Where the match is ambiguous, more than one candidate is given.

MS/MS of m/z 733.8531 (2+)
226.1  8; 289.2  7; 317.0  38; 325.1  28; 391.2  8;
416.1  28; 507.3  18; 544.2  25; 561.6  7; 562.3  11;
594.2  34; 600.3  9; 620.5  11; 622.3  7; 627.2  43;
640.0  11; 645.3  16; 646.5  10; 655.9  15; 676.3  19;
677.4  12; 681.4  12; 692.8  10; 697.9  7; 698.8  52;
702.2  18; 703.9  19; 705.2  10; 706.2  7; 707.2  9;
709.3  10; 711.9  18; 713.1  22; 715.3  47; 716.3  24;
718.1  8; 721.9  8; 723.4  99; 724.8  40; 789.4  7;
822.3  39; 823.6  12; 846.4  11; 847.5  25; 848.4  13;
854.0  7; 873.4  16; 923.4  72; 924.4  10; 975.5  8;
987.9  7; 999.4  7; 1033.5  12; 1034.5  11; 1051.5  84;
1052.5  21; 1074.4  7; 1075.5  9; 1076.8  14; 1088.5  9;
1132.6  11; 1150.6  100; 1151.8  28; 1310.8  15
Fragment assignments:
1150.6 → y11
723.4 → y7
1051.5 → y10
923.4 → y9
627.2 → b5-H2O
724.8 → p-H2O^2
822.3 → y8
317.0 → b2
594.2 → y6
416.1 → b3
1151.8 → y11 isotope
544.2 → b4
1052.5 → y10 isotope
507.3 → y5
645.3 → b5
873.4 → b7
655.9 → y12^2
1033.5 → y10-H2O
924.4 → y9 isotope
1088.5 → b10
999.4 → b9-H2O
Peptide matches:
1) (cam)-VC(cam)VQTVESGAMTK (0.85)
Mods: carbamidomethylation on the N-terminus and carbamidomethylation on C2 | Bond coverage: 9 of 12 | Protein: Isocitrate dehydrogenase [NADP], mitochondrial (Idh2, P54071) | Organism: Mus musculus | Stretches of unproven order: G9-A10, M11-K13

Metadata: Taxonomy: Mus musculus. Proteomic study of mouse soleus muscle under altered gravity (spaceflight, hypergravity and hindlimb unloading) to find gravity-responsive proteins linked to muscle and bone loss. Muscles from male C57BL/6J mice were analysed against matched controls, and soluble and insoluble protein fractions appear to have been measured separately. Digestion protease: trypsin. These are CID spectra acquired on LTQ Orbitrap Elite. Fragment masses are of low resolution, good to about 0.5 m/z.